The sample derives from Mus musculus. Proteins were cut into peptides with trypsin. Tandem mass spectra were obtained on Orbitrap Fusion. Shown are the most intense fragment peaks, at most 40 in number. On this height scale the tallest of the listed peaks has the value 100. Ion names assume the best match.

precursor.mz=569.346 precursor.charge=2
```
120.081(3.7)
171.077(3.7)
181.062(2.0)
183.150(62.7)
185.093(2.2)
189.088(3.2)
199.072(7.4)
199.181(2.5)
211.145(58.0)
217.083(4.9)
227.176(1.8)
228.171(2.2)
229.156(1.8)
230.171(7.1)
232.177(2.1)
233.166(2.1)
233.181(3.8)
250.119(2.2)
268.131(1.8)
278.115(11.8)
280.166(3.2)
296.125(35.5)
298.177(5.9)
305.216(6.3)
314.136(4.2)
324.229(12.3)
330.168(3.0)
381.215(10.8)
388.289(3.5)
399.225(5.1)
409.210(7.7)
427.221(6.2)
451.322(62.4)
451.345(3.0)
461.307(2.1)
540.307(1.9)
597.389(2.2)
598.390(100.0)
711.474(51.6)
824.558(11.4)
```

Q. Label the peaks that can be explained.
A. 451.32 [y(1) +K[+304.2071]] | 598.39 [y(2) +F] | 711.47 [y(3) +L] | 824.56 [y(4) +L] | 461.31 [y(5)(2+) +P] | 217.08 [b(2) +ES] | 314.14 [b(3) +P] | 427.22 [b(4) +L] | 540.31 [b(5) +L] | 199.07 [b(2)-18] | 296.13 [b(3)-18] | 409.21 [b(4)-18] | 189.09 [a(2)] | 399.23 [a(4)] | 183.15 [internal PL-28] | 185.09 [internal SP] | 199.18 [internal LL-28] | 211.15 [internal PL] | 227.18 [internal LL] | 280.17 [internal SPL-18] | 298.18 [internal SPL] | 324.23 [internal PLL] | 120.08 [F immonium] | 305.22 [whole tag]

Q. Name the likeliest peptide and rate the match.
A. ESPLLFK[+304.2071], probability 0.98

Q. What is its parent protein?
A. Moesin (Msn, P26041), residues 73 to 79.

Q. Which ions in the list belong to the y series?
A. y1, y2, y3, y4 and y5.

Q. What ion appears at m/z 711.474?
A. At m/z 711.474: y(3), corresponding to the last 3 residues (LFK), charge 1+.

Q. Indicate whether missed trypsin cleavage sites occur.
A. There are none.